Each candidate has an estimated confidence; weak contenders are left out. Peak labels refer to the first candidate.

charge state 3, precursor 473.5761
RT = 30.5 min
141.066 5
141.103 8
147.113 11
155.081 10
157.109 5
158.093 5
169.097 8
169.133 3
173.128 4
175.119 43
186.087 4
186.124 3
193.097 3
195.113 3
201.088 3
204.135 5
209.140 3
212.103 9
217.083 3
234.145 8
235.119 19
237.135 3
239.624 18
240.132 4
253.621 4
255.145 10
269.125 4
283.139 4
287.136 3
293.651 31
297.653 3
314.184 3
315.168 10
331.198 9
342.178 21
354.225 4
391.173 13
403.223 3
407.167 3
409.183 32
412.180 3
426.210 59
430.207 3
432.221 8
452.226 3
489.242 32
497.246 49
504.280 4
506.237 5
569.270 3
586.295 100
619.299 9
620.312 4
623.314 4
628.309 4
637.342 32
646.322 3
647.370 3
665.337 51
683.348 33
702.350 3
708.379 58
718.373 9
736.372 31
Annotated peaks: 175.119 y1, 432.221 y4, 489.242 y5, 586.295 y6, 293.651 y6^2+, 683.348 y7, 342.178 y7^2+, 426.210 b4, 497.246 b5, 297.653 b6^2+, 665.337 b7, 736.372 b8, 157.109 y1-18, 158.093 y1-17, 287.136 y2-17, 569.270 y6-17, 409.183 b4-17, 637.342 a7, 708.379 a8, 141.103 int(AP-28), 155.081 int(GP), 169.097 int(AP), 186.087 int(GGA), 195.113 int(PP), 201.088 int(AE), 212.103 int(PGG), 240.132 int(APA), 283.139 int(PGGA), 412.180 int(PGGAE)
Top candidate: RGPDAPAAPPGGAER
Certainty: very strong, 99%
Molecular formula: C59H95N21O20
Precursor error: +0.2 ppm
Protein: Alpha-2A adrenergic receptor (ADRA2A, F6Y4P2)
Taxon: Equus caballus
Order not shown by the fragments: R1-D4, G12-E14

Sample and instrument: organism=Equus caballus. Proteins were digested with trypsin. Note that fragmentation was by HCD.